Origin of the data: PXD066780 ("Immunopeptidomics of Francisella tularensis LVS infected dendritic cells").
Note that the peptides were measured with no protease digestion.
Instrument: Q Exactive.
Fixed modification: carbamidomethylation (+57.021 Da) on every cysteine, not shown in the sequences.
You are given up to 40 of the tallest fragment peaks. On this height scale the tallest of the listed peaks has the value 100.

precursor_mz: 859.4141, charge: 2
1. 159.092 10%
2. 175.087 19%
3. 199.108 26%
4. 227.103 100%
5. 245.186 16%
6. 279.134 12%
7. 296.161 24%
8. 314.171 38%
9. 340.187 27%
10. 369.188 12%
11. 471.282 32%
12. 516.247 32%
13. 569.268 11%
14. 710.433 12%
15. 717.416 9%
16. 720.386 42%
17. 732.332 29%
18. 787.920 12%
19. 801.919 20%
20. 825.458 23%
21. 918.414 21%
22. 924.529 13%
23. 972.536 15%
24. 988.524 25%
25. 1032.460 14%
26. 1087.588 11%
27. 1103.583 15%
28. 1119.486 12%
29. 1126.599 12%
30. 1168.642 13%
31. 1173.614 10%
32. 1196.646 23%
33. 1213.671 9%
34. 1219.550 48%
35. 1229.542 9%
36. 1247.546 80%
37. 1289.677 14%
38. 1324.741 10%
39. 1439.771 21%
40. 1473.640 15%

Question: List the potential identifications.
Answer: RPDAEYWNSQPEIL
Confidence: 0.99

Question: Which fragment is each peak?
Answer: 159.092 is W immonium, 245.186 is y2, 340.187 is int. PEI, 369.188 is b3, 471.282 is y4, 569.268 is b5, 732.332 is b6, 918.414 is b7, 1032.460 is b8, 1119.486 is b9, 1219.550 is a10, 1229.542 is b10-H2O, 1247.546 is b10, 1473.640 is b12

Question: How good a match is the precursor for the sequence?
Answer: The computed m/z is 859.4127; the error is therefore +1.7 ppm.